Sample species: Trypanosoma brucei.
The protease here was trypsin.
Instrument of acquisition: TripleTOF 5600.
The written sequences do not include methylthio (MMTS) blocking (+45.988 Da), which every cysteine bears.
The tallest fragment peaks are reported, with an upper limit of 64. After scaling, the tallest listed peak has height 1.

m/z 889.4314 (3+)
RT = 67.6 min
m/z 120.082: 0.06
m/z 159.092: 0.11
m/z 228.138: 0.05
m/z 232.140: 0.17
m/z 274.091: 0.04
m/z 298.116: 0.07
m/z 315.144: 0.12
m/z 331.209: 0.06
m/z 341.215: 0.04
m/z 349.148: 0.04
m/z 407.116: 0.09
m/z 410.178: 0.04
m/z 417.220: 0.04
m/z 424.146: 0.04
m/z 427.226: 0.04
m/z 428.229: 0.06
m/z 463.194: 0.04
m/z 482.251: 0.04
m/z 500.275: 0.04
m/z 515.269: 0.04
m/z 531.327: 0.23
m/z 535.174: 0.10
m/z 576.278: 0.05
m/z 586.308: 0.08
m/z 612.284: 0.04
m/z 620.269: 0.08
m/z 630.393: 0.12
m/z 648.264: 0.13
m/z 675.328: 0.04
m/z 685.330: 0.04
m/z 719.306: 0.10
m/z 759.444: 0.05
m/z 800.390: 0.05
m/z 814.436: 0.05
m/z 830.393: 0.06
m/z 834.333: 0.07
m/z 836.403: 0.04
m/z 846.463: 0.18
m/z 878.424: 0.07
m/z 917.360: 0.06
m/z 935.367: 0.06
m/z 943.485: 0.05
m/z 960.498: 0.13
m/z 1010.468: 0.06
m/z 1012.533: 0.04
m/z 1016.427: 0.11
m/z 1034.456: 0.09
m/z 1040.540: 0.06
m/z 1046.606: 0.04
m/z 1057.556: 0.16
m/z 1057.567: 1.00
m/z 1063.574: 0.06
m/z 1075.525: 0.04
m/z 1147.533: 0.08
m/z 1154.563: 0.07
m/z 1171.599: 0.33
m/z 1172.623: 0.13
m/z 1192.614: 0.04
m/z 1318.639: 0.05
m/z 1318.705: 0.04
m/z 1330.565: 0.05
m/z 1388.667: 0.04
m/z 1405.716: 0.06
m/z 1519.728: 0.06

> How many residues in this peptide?
Its length is 24 residues.

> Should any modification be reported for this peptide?
Nope.

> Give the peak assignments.
imm(F) at 120.082; imm(W) at 159.092; int(LN) at 228.138; y2 at 232.140; int(WQ) at 315.144; y3 at 331.209; int(NSF) at 349.148; b3 at 407.116; int(WQL) at 428.229; int(NSFN) at 463.194; y5 at 531.327; b4 at 535.174; y11²⁺ at 586.308; a5 at 620.269; y6 at 630.393; b5 at 648.264; b6 at 719.306; y7 at 759.444; b7 at 834.333; y8 at 846.463; b8-H2O at 917.360; b8 at 935.367; y9-NH3 at 943.485; y9 at 960.498; b9-H2O at 1016.427; b9 at 1034.456; y10-NH3 at 1040.540; y20-H2O²⁺ at 1057.556; y10 at 1057.567; b10 at 1147.533; y11-NH3 at 1154.563; y11 at 1171.599; y12 at 1318.705; b12-H2O at 1330.565; y13-NH3 at 1388.667; y13 at 1405.716; y14 at 1519.728

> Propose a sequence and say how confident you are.
CAWQLADTVLNSFNPNSEVSLVGR
Probability: 0.99

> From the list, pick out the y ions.
y2, y3, y5, y6, y7, y8, y9, y10, y11, y12, y13 and y14.